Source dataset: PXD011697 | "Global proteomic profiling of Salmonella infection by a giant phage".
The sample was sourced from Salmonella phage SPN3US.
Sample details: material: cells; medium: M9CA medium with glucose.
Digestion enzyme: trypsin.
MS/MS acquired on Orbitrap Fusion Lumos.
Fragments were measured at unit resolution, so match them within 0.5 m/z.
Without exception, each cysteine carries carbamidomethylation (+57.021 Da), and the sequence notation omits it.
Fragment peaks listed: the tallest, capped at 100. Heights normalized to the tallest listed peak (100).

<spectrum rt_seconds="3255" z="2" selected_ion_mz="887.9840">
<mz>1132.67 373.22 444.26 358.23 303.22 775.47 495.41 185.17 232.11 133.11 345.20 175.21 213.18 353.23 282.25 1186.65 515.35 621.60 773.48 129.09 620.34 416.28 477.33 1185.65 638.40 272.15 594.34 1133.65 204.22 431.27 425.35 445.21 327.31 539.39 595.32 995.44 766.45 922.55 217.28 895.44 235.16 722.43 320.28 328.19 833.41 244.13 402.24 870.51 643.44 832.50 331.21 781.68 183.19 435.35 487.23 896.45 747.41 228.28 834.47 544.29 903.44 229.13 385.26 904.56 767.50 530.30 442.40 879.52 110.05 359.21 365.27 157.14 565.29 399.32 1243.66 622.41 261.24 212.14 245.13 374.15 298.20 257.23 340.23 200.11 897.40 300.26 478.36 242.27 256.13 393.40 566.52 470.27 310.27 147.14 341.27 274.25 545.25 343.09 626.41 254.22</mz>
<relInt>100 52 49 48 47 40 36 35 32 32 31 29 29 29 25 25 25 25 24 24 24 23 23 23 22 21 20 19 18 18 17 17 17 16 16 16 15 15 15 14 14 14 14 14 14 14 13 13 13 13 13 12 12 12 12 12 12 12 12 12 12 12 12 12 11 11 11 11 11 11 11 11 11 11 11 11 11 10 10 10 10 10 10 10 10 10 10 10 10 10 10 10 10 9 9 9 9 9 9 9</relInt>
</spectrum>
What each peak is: 147.14 is y1, 261.24 is y2, 358.23 is y3, 495.41 is y4, 594.34 is y5, 922.55 is y8, 1132.67 is y10, 213.18 is b2, 373.22 is b3, 444.26 is b4, 515.35 is b5, 643.44 is b6, 129.09 is y1-18, 244.13 is y2-17, 340.23 is y3-18, 477.33 is y4-18, 626.41 is b6-17, 185.17 is a2, 345.20 is a3, 416.28 is a4, 722.43 is y6 or b7-18, 110.05 is H immonium, 359.21 is y3 M+1, 374.15 is b3 M+1, 445.21 is b4 M+1, 478.36 is y4-18 M+1, 1133.65 is y10 M+1
Peptide candidates:
  VLCAAQPLSIQVHPNK, probability 99%
Modified residues: only the fixed ones; Molecular formula: C78H131N23O22S; Monoisotopic mass: 1773.9560 Da; Explained intensity: 38%; Measured neutral mass: 1773.953 Da; Residues the ladder does not order: V1-L2, P7-L8, S9-Q11